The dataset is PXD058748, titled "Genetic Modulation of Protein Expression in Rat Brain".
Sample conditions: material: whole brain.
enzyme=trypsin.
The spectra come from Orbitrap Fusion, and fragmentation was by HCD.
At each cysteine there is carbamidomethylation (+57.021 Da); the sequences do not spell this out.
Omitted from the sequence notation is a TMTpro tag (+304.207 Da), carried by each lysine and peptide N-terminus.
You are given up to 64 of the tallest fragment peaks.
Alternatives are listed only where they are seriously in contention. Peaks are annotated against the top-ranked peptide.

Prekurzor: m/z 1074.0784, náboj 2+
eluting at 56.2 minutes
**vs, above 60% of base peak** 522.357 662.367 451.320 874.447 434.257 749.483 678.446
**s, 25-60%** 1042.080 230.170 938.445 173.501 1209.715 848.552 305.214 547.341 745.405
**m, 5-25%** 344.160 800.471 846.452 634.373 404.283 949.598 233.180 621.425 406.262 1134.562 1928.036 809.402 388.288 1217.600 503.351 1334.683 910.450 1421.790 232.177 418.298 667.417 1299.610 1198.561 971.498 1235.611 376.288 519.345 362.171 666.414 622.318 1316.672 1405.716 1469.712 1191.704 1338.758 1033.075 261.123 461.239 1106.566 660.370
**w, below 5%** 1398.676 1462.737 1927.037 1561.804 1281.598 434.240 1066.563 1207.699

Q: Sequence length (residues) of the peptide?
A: Length: 14 residues.

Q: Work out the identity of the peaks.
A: 451.320 y1 | 522.357 y2 | 621.425 y3 | 678.446 y4 | 749.483 y5 | 848.552 y6 | 949.598 y7 | 1209.715 y9 | 1338.758 y10 | 434.257 b1 | 547.341 b2 | 662.367 b3 | 809.402 b4 | 938.445 b5 | 1198.561 b7 | 1299.610 b8 | 1398.676 b9 | 1469.712 b10 | 1191.704 y9-H2O | 1421.790 y11-CH4SO | 745.405 b4-CH4SO | 874.447 b5-CH4SO | 971.498 b6-CH4SO | 1134.562 b7-CH4SO | 1235.611 b8-CH4SO | 1281.598 b8-H2O | 1334.683 b9-CH4SO | 1405.716 b10-CH4SO | 1462.737 b11-CH4SO | 1561.804 b12-CH4SO | 406.262 a1 | 519.345 a2 | 634.373 a3 | 910.450 a5 | 1042.080 p-CH4SO^2 | 261.123 internal-PY | 344.160 internal-PYT-H2O | 362.171 internal-PYT | 461.239 internal-PYTV | 305.214 whole tag

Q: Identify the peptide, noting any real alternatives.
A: ELDM(+15.99)EPYTVAGVAK, probability 99%

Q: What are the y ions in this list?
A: y1, y2, y3, y4, y5, y6, y7, y9 and y10.

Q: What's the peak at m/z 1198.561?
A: Identity of m/z 1198.561: b7 - the first 7 residues (ELDMEPY), charge 1+.